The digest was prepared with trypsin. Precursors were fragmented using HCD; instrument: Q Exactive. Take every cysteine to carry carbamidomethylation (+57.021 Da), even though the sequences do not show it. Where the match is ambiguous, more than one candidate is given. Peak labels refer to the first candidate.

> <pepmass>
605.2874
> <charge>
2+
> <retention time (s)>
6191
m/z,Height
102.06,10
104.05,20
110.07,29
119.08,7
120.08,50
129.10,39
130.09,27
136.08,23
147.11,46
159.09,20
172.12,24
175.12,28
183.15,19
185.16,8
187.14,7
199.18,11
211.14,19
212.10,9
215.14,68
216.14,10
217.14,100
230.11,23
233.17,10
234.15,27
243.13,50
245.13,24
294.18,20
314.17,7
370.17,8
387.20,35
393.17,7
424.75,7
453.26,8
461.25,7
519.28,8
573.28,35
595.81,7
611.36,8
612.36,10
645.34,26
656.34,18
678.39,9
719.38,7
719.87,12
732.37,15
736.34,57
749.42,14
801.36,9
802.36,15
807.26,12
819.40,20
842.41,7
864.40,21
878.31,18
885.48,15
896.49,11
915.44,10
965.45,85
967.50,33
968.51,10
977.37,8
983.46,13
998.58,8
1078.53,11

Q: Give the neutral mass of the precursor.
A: Subtract 1.00728 from the m/z and multiply the result by 2: 1208.560 Da.

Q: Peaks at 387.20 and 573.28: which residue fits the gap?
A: The observed gap, 186.08, agrees with the residue mass of tryptophan (W), 186.08.

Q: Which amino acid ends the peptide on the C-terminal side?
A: It is arginine (R).

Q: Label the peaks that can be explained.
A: 175.12 [y1 +R], 387.20 [y3 +PD], 573.28 [y4 +W], 736.34 [y5 +Y], 864.40 [y6 +Q], 965.45 [y7 +T], 1078.53 [y8 +I], 245.13 [b2 +MI], 370.17 [y3-NH3], 217.14 [a2], 393.17 [int. TQY], 104.05 [M immonium], 136.08 [Y immonium], 159.09 [W immonium]

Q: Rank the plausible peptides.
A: MITQYWPDR
Probability correct: 99%
Competing matches: none

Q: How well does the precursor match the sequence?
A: Referenced to the computed m/z of 605.2897, the error is -3.8 ppm.

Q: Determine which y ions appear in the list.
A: y1, y3, y4, y5, y6, y7 and y8.